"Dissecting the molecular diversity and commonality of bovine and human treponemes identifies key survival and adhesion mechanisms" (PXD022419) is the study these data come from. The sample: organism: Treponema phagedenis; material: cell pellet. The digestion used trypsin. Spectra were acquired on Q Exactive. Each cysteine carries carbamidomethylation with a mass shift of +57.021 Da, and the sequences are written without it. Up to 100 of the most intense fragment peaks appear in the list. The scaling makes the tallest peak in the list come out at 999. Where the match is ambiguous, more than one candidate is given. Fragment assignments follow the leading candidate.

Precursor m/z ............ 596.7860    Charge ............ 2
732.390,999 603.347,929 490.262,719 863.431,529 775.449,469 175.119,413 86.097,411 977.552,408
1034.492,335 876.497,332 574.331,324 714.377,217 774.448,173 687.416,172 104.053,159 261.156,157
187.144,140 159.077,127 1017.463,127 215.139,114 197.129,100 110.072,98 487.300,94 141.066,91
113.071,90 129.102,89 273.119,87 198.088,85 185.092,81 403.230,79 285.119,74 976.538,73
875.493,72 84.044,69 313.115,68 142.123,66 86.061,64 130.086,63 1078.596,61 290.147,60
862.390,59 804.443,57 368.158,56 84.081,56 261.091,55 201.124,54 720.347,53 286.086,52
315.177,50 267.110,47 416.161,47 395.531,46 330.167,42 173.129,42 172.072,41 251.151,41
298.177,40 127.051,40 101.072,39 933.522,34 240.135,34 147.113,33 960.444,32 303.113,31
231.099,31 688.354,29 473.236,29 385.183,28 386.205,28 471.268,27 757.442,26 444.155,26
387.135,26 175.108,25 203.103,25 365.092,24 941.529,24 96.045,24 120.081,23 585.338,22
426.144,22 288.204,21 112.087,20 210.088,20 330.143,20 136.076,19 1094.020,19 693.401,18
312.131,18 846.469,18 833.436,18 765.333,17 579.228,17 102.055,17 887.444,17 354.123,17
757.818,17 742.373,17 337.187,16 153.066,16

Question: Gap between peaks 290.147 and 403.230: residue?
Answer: For a gap of 113.083, the match is leucine or isoleucine (L/I), with residue mass 113.084.

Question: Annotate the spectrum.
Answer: y6 = 732.39 | y5 = 603.35 | y4 = 490.26 | y7 = 863.43 | y1 = 175.12 | imm(L/I) = 86.10 | y9 = 1034.49 | y6-H2O = 714.38 | imm(M) = 104.05 | b2 = 159.08 | y9-NH3 = 1017.46 | b2-H2O = 141.07 | y2-NH3 = 273.12 | b3-H2O = 198.09 | y3 = 403.23 | imm(E-H2O) = 84.04 | b4-NH3 = 313.12 | y2 = 290.15 | internal-ME = 261.09 | internal-IS = 201.12 | internal-EIS = 330.17 | internal-IS-CO = 173.13 | internal-GN = 172.07 | y8-NH3 = 960.44 | internal-GNM = 303.11 | y4-NH3 = 473.24 | y3-NH3 = 386.21 | b5-NH3 = 444.16 | y5-H2O = 585.34 | imm(R-NH3) = 112.09 | b4 = 330.14 | b4-H2O = 312.13 | imm(E) = 102.06

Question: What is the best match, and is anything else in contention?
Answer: GTGNMEISLDR (confidence 99%)
Looks chimeric with: LTTTSLSAQLR [z=2] - b2 = 215.14 | y2 = 288.20 | y4 = 487.30 | y5 = 574.33 | y6 = 687.42 | y7 = 774.45 | y8 = 875.49 | y9 = 976.54